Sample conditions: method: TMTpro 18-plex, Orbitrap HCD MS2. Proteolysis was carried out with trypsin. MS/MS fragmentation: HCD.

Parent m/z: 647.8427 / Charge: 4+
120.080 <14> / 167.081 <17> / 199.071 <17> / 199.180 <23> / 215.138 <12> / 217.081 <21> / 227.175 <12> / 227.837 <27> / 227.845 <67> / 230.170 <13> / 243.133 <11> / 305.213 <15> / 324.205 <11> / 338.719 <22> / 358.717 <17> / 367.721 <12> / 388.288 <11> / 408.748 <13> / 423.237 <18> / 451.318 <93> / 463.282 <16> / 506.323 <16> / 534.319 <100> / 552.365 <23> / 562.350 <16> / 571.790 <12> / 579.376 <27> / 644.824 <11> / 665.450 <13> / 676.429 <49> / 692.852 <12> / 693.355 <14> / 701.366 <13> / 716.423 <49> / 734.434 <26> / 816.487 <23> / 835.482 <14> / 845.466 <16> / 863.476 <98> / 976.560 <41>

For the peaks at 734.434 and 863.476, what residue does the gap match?
For a gap of 129.042, the match is glutamate (E), with residue mass 129.043.

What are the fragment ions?
b3 at 534.319, b6 at 863.476, y1 at 451.318, y3 at 676.429, b5-H2O at 716.423, b7 at 976.560, y2 at 579.376, b5 at 734.434, y5-H3PO4 at 816.487, internal LI-CO at 199.180, y3++ at 338.719, internal SE at 217.081, internal SE-H2O at 199.071, y2-NH3 at 562.350, b6-H2O at 845.466, a3 at 506.323, b2 at 463.282, cleaved tag at 305.213, a6 at 835.482, y10-H3PO4++ at 701.366, y5-H3PO4++ at 408.748, internal EL-CO at 215.138, internal LI at 227.175, y9-H3PO4++ at 644.824, internal EL at 243.133

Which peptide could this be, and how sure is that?
(tmtpro)-GTAISELIIEDNNAS(ph)PQK(tmtpro)
Match confidence: 0.99

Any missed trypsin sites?
No missed sites.